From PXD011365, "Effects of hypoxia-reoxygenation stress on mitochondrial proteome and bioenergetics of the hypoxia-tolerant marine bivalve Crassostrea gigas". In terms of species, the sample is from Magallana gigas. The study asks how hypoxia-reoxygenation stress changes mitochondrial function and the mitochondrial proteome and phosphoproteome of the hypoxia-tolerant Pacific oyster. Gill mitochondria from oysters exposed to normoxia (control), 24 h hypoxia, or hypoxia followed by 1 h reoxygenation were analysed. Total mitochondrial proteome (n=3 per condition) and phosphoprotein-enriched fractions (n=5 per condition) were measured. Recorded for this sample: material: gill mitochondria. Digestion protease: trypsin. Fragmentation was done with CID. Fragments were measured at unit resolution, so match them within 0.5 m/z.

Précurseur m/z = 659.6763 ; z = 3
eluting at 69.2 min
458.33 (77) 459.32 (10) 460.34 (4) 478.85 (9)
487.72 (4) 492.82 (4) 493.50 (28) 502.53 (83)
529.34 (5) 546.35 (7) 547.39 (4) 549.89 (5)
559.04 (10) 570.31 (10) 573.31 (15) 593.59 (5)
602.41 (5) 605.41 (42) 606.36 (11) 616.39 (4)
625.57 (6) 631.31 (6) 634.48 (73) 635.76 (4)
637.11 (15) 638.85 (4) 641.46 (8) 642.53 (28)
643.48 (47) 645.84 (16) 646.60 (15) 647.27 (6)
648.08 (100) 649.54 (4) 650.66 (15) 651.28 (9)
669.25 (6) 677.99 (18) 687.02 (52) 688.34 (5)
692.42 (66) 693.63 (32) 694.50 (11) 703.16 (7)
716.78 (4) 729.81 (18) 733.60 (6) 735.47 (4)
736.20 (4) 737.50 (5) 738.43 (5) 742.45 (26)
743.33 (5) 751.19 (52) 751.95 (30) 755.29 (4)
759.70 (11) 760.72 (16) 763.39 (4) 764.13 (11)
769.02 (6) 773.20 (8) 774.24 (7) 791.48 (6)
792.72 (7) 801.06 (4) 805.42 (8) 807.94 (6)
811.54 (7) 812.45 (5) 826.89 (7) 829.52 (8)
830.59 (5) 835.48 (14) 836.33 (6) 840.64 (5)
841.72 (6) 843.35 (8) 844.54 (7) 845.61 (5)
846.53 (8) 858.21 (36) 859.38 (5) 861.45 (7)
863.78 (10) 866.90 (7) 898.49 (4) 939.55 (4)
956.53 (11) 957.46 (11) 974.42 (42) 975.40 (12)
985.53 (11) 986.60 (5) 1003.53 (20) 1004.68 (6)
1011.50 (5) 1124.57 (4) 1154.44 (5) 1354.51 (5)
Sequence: IMNTLNSSLPTISFPADR (very strong, 99%)
PTMs: none
Calculated mass: 1976.0037 Da
Matched intensity: 49%
Order not fixed by the main ion series: I1-M2, N3-T4, P10-T11, P15-R18
Interpreted peaks: y4 (458.33), y4+i (459.32), b9-H2O^2 (478.85), y9-H2O^2 (493.50), y9^2 (502.53), y10^2 (559.04), b5 (573.31), y11^2 (602.41), y5 (605.41), y5+i (606.36), b12-H2O^2 (634.48), b12^2 (643.48), y12^2 (645.84), b13-H2O^2 (677.99), b13^2 (687.02), y6 (692.42), y14^2 (759.70), b14^2 (760.72), y7 (805.42), b16-H2O^2 (835.48), b8 (861.45), y16^2 (866.90), b9-H2O (956.53), b9 (974.42), b9+i (975.40), y9 (1003.53), y9+i (1004.68)